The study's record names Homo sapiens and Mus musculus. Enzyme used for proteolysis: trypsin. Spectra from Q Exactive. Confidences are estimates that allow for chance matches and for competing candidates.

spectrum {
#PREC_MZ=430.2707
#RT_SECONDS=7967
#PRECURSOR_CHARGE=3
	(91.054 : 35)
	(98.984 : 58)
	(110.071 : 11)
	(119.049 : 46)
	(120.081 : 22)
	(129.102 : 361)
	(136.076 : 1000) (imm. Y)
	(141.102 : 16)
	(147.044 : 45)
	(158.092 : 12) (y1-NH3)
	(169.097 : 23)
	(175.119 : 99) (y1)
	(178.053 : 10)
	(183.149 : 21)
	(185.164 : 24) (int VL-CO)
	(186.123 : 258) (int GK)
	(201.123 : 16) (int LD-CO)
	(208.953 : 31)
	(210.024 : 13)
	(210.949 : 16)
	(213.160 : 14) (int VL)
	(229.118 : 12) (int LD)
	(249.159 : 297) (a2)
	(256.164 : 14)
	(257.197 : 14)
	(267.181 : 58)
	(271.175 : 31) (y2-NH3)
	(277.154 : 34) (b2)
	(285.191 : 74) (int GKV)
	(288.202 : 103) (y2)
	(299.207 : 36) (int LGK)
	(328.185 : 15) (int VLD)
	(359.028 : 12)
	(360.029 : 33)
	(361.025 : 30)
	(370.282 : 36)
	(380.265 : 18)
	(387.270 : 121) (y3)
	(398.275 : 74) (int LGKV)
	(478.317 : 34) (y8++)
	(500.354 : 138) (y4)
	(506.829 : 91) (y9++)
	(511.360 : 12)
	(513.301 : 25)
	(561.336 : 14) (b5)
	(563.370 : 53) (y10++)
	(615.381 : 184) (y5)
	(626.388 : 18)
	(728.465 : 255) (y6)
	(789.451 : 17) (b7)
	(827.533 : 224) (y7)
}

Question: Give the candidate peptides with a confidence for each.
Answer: YLGKVLDLVLR [0.99]

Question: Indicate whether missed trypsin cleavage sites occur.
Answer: 1; cleavage was missed after K4.

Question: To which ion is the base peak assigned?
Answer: m/z 136.076 is identified as imm. Y, representing the immonium ion of tyrosine.